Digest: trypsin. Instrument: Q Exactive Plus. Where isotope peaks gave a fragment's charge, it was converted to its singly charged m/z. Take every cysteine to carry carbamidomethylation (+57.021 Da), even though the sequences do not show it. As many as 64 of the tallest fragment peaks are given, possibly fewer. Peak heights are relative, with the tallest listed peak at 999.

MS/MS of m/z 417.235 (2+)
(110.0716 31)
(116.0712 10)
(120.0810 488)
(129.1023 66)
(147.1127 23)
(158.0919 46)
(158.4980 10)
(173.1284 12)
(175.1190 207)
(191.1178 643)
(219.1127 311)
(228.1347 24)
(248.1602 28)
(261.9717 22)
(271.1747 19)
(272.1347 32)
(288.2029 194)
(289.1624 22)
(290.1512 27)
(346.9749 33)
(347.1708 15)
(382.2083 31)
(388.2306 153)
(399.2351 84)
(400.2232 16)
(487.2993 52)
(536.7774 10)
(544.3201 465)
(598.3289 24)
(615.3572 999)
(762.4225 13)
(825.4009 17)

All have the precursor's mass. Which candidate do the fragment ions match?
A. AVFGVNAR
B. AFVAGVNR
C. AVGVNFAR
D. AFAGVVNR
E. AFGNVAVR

Best fit: D
Number of matched b and y ions: 2 for A, 6 for B, 3 for C, 10 for D and 4 for E.

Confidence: confident
Peak identities: 175.1190 y1 | 289.1624 y2 | 388.2306 y3 | 487.2993 y4 | 544.3201 y5 | 615.3572 y6 | 762.4225 y7 | 219.1127 b2 | 290.1512 b3 | 347.1708 b4 | 158.0919 y1-NH3 | 598.3289 y6-NH3 | 191.1178 a2 | 228.1347 internal AGV | 120.0810 immonium F